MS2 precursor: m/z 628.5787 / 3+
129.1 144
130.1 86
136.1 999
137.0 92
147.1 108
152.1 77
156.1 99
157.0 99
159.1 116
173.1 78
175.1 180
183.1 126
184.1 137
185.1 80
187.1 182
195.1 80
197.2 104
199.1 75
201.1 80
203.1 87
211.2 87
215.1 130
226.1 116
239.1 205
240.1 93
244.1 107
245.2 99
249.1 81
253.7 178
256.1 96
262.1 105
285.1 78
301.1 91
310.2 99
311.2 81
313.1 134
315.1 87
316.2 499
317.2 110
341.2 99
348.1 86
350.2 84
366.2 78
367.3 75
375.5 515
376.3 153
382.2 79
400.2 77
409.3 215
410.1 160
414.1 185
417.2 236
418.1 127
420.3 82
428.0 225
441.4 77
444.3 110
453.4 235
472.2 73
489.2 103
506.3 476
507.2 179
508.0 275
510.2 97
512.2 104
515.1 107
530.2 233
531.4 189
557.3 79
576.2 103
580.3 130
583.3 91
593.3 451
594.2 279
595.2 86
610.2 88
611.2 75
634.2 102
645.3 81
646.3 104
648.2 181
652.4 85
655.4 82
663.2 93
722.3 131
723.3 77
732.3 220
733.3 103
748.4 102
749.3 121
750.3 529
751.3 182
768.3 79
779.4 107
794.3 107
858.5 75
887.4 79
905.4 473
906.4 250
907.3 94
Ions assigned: 175.1 [y1] | 262.1 [y2] | 506.3 [y4] | 593.3 [y5] | 722.3 [y6] | 779.4 [y7] | 239.1 [b2] | 341.2 [b6++] | 768.3 [b7] | 441.4 [b8++] | 905.4 [y9-H3PO4] | 583.3 [b6-H3PO4] | 663.2 [b6-H2O] | 750.3 [b7-H2O] | 409.3 [y3 or b4-H3PO4] | 489.2 [y4-NH3 or b4-H2O] | 723.3 [y6 isotope] | 751.3 [b7-H2O isotope] | 906.4 [y9-H3PO4 isotope]
Peptide: THS[Phospho]TSSSIGS[Phospho]GESPFSR [55%] or THSTS[Phospho]SSIGS[Phospho]GESPFSR [20%] or THST[Phospho]SSSIGS[Phospho]GESPFSR [10%] or THSTSS[Phospho]SIGS[Phospho]GESPFSR [5%] or anything else [10%]
These differ only in where the modification sits.
Observed mass: 1882.714 Da

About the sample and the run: Sample organism: Mus musculus. The data come from Orbitrap Fusion Lumos. MS2 resolution: low (0.5 m/z tolerance).